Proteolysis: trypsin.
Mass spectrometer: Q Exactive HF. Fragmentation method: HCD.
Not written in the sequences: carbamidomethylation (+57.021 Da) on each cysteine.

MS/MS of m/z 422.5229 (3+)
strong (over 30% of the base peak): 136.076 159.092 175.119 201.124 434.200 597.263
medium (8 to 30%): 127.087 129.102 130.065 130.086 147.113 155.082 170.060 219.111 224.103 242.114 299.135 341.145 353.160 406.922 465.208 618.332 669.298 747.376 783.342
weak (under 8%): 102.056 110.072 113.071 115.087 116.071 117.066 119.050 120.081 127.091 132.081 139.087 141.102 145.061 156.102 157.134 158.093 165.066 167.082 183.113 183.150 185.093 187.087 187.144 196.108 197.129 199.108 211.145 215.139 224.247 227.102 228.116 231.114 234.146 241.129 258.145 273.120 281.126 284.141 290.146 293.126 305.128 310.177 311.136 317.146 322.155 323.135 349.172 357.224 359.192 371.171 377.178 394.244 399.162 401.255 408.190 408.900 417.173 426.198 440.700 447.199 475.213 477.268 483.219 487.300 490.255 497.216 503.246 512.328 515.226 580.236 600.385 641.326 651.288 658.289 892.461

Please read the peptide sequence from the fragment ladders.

The precursor's neutral mass is 1264.547 Da, given m/z 422.5229 and charge 3+.

y series read C-terminus first; origin at water plus a proton (19.018):
y1 175.119: +156.101 = R
y2 290.146: +115.027 = D
y3 377.178: +87.032 = S
y4 434.200: +57.022 = G
y5 597.263: +163.063 = Y
y6 783.342: +186.079 = W
From the last y ion to the whole peptide (MH+): 482.21 = unidentified residues

b series read N-terminus first; origin at a proton (1.007):
b2 155.082: +154.075 = possibly G + P (order not shown)
b3 242.114: +87.032 = S
b4 299.135: +57.021 = G
b6 483.219: +184.084 = possibly P + S (order not shown)
b7 669.298: +186.079 = W

What the steps support is [gap 154.075]SG[gap 184.084]WYGSDR; they leave the rest open.

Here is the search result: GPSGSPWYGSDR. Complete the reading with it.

GP weighs 154.074, for the gap of 154.075.
SP weighs 184.085, for the gap of 184.084.
Calculated mass 1264.547 Da; observed 1264.547 Da.

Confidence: 99%
What each peak is: y1 (175.119), y2 (290.146), y3 (377.178), y4 (434.200), y5 (597.263), y6 (783.342), y7++ (440.700), b2 (155.082), b3 (242.114), b4 (299.135), b6 (483.219), b7 (669.298), y1-NH3 (158.093), y2-NH3 (273.120), y4-NH3 (417.173), y5-NH3 (580.236), y8-H2O++ (475.213), b3-H2O (224.103), b4-H2O (281.126), b6-H2O (465.208), b7-H2O (651.288), a2 (127.087), SG-CO internal (117.066), SG internal (145.061), PS-H2O internal (167.082), PS internal (185.093), PW internal (284.141), SPW-H2O internal (353.160), SPW internal (371.171), PSGSP internal (426.198), PWY internal (447.199), imm Y (136.076), imm W (159.092)